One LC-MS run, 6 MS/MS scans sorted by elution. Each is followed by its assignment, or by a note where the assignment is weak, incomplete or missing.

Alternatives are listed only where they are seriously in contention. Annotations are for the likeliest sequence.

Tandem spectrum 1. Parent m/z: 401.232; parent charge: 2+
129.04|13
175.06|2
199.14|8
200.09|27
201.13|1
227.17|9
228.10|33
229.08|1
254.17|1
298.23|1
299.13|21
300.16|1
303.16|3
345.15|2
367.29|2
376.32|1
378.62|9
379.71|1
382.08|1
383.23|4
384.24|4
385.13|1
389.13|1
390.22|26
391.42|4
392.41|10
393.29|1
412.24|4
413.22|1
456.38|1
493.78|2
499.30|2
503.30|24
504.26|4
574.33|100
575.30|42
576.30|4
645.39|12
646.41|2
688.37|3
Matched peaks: 129.04 a1+, 175.06 y1+, 200.09 a2+, 228.10 b2+, 299.13 b3+, 303.16 y2+, 384.24 a4+, 390.22 y3+, 391.42 y3+ 13C, 392.41 precursor-H2O++, 412.24 b4+, 413.22 b4+ 13C, 499.30 b5+, 503.30 y4+, 504.26 y4+ 13C, 574.33 y5+, 575.30 y5+ 13C, 645.39 y6+, 646.41 y6+ 13C
First choice: (cam)-VAAISQR (confidence 85%)

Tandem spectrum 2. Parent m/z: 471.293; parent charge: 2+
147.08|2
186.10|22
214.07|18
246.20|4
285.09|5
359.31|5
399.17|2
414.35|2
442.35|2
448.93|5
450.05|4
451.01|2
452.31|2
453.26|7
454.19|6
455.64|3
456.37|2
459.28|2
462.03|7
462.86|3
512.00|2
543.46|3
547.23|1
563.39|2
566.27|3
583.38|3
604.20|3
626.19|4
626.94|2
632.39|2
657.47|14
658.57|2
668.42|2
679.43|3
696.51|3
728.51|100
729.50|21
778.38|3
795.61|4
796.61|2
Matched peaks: 147.08 y1+, 186.10 a2+, 214.07 b2+, 246.20 y2+, 285.09 b3+, 359.31 y3+, 452.31 b5-H2O+, 453.26 b5-NH3+, 543.46 y5+, 566.27 b6-NH3+, 583.38 b6+, 657.47 y6+, 658.57 y6+ 13C, 679.43 b7-NH3+, 696.51 b7+, 728.51 y7+, 729.50 y7+ 13C, 795.61 b8+, 796.61 b8+ 13C
First choice: (cam)-GVANALLVK (confidence 60%)

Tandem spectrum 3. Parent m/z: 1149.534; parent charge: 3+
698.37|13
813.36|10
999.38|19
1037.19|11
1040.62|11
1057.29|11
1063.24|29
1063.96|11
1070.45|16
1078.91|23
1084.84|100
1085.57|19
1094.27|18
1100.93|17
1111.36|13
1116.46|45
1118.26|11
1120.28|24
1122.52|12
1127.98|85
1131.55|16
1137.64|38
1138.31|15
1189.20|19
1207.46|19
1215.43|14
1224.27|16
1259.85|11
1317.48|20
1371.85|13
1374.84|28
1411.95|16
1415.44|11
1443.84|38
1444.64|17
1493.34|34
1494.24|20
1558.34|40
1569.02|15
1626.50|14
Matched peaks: 698.37 y5+, 813.36 y6+, 999.38 y8+, 1037.19 y17++, 1063.96 b20++, 1070.45 y9+, 1084.84 y29+++, 1094.27 y18++, 1100.93 b30+++, 1189.20 b22++, 1207.46 y10+, 1215.43 y20++ or b23-H2O++, 1317.48 b25++, 1443.84 y26++, 1493.34 y27++, 1558.34 y28++, 1569.02 b29++
First choice: GHHEVGSGGQAEIN(deam)YQFNSLLHAADDM(ox)QLYK (confidence 30%); or GHHEVGSGGQAEINYQFNSLLHAADDM(ox)QLYK at M+1 (confidence 20%); or GHHEVGSGGQAEINYQFN(deam)SLLHAADDM(ox)QLYK (confidence 15%); or GHHEVGSGGQAEINYQ(deam)FNSLLHAADDM(ox)QLYK (confidence 10%)

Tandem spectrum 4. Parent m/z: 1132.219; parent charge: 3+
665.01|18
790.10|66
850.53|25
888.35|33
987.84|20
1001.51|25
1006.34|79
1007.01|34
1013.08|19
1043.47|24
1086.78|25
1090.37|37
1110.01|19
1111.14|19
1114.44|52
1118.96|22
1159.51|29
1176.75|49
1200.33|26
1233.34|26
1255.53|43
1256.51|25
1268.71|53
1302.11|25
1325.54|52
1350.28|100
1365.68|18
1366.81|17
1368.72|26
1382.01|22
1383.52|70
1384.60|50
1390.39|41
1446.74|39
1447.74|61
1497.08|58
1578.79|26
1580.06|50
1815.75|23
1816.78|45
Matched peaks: 850.53 y7+, 1006.34 y17++, 1043.47 b10+, 1090.37 y19++, 1110.01 y20-H2O++, 1118.96 y20++, 1176.75 y21++, 1233.34 y22++, 1350.28 y24++, 1365.68 b14-H2O+, 1366.81 b14-H2O+ 13C, 1383.52 b14+, 1384.60 b14+ 13C, 1390.39 b26++, 1446.74 b27++, 1815.75 b18+
First choice: TPANQAISM(ox)IDGPAPDGYPIINYEYAIVN(deam)NR (confidence 35%); or TPANQAISM(ox)IDGPAPDGYPIINYEYAIVNN(deam)R (confidence 35%)

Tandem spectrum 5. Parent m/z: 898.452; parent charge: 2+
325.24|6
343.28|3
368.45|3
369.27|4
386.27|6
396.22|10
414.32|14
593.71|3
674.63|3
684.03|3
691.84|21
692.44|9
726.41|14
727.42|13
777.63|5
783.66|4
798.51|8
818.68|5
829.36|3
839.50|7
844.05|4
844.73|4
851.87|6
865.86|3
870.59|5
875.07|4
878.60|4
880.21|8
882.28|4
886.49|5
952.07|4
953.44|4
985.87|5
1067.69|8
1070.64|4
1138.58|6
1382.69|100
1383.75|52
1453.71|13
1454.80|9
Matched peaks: 325.24 b4-H2O+, 343.28 b4+, 386.27 a5+, 396.22 b5-H2O+, 414.32 b5+, 691.84 y11++, 726.41 y5+, 798.51 y14++, 839.50 y6+, 1067.69 y8+, 1070.64 b11+, 1138.58 y9+, 1382.69 y11+, 1383.75 y11+ 13C, 1453.71 y12+, 1454.80 y12+ 13C
First choice: SLAAAPFADILWM(diox)ETK (confidence 55%); or SLAAAPFADILW(diox)METK (confidence 30%)

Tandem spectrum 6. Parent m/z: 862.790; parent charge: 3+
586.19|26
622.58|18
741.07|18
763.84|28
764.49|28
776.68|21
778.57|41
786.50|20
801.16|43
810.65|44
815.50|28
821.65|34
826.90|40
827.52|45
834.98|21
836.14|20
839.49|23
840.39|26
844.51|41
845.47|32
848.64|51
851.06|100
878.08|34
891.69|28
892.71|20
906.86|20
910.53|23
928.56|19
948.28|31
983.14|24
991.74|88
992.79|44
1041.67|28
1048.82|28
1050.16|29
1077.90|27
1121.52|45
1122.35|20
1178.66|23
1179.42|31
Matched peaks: 586.19 b6-H2O+ or y5-NH3+, 741.07 y13++, 763.84 b15-H2O++, 776.68 y14++, 815.50 y7+, 826.90 y15++, 891.69 y16++, 910.53 y8-H2O+, 928.56 y8+, 948.28 y17++, 991.74 y18++, 1041.67 y9+, 1048.82 b20++, 1077.90 y20++, 1121.52 y21++, 1178.66 y22++
First choice: QTDSGDSLETARPADLLVLLDSLR at M+1 (confidence 90%)

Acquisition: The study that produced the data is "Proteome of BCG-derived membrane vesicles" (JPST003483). Sample source (organism): Mycobacterium tuberculosis variant bovis BCG. The proteomes of membrane vesicles (extracellular vesicles) from Mycobacterium bovis BCG were compared between two culture conditions: static culture in Sauton's medium, used for vaccine production, and planktonic culture in Mueller-Hinton II broth. Two samples came from each condition. Conditions of this sample: strain: BCG; material: membrane vesicles; extract: SDS-PAGE in-gel tryptic digest. Protein digestion was performed with trypsin. Measurements were performed with LTQ Orbitrap Velos Pro as the instrument. The fragment scans are low resolution (about ±0.5 m/z).